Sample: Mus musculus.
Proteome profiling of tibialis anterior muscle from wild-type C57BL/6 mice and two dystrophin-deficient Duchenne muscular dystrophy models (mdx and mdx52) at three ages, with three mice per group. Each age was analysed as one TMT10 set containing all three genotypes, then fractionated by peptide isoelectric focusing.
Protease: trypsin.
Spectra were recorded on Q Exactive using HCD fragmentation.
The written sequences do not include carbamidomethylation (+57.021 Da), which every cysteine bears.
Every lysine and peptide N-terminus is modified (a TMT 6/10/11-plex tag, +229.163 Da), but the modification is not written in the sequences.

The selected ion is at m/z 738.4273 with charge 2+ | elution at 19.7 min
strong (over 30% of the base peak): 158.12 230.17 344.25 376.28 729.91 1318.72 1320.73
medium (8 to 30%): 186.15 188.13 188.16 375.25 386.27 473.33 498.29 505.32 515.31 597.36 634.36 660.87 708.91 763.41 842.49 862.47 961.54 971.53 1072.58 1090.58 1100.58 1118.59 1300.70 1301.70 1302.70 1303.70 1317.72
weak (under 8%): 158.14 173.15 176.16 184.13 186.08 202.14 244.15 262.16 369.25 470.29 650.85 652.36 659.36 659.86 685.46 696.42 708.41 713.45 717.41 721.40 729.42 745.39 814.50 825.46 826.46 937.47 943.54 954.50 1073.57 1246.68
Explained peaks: y1 +K at 376.28, y2 +E at 505.32, y3 +E at 634.36, y4 +E at 763.41, y5 +V at 862.47, y6 +V at 961.54, y7 +E at 1090.58, b1 +R at 386.27, b2 +E at 515.31, b4 +VV at 713.45, b5 +E at 842.49, b6 +E at 971.53, b7 +E at 1100.58, y4-H2O at 745.39, y7-H2O at 1072.58, b2-NH3 at 498.29, b3-NH3 at 597.36, b4-NH3 at 696.42, b5-NH3 at 825.46, b6-NH3 at 954.50, a4 at 685.46, a5 at 814.50, a6 at 943.54, prec-H2O(2+) at 729.42, prec-NH3(2+) at 729.91, intact tag at 230.17
Best match: REVVEEEK - 0.99
Modifications: only the fixed ones; Monoisotopic mass: 1474.8397 Da; Precursor error: +0.2 ppm; Matched intensity: 49%; Backbone bonds with an ion: 7 of 7; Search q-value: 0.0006; From protein: Myosin-binding protein C, fast-type (Mybpc2, Q5XKE0); Organism: Mus musculus; Measured neutral mass: 1474.840 Da